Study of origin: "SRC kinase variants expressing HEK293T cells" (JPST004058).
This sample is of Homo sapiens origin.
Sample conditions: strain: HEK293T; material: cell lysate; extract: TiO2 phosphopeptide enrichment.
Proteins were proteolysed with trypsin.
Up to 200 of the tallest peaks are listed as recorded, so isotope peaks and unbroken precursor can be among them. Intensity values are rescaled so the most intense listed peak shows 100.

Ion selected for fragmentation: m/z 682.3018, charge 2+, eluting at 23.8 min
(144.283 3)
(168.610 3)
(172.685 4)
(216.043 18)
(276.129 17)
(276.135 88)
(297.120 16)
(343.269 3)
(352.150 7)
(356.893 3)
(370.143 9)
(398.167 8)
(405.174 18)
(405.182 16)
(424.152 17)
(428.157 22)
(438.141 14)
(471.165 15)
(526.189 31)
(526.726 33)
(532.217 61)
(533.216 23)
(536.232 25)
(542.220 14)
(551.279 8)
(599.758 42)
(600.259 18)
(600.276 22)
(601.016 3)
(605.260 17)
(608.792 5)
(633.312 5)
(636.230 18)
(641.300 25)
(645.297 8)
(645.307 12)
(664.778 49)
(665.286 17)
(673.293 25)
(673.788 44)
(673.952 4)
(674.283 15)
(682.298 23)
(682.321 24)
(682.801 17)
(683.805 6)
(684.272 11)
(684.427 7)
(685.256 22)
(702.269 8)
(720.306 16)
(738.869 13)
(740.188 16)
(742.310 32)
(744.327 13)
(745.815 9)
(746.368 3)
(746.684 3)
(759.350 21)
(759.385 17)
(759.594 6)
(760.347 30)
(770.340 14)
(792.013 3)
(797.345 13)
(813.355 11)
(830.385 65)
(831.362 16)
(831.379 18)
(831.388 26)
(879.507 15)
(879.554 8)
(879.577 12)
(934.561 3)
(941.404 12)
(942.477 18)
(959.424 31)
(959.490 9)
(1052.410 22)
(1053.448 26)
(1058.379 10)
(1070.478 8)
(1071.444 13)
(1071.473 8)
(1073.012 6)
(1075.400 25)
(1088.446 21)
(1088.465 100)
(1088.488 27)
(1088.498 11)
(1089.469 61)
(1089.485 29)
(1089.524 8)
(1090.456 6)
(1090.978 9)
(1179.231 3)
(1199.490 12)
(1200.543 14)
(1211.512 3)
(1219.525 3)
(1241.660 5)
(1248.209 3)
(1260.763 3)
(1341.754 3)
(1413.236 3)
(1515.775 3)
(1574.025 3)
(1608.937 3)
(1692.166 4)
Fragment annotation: 532.22 (y4), 645.30 (y5 +I), 759.35 (y6 +N), 830.39 (y7 +A), 959.42 (y8 +E), 1088.47 (y9 +E), 276.14 (b2 +FQ), 405.17 (b3 +E), 605.26 (b5 +EA), 1075.40 (b8 +NIY[Phospho]), 742.31 (y6-NH3), 813.36 (y7-NH3), 941.40 (y8-H2O), 1070.48 (y9-H2O), 1071.44 (y9-NH3), 536.23 (y9-NH3++), 599.76 (y10-H2O++), 702.27 (b6-NH3), 1058.38 (b8-NH3), 1199.49 (b10-H2O), 633.31 (prec-H3PO4++), 673.29 (prec-H2O++), 673.79 (prec-NH3++), 682.30 (prec++), 428.16 (internal IY[Phospho]A), 471.17 (internal NIY[Phospho]), 216.04 (imm. Y(ph)), 533.22 (y4 isotope), 600.26 (y10-H2O++ isotope), 682.80 (prec++ isotope), 831.39 (y7 isotope), 1071.47 (y9-H2O isotope), 1089.47 (y9 isotope)
Interpretation: FQEEANIY[Phospho]AAK 0.50 / FQEEANLY[Phospho]AAK 0.50
Mass alone cannot separate the I and L versions.
Measured neutral mass: 1362.589 Da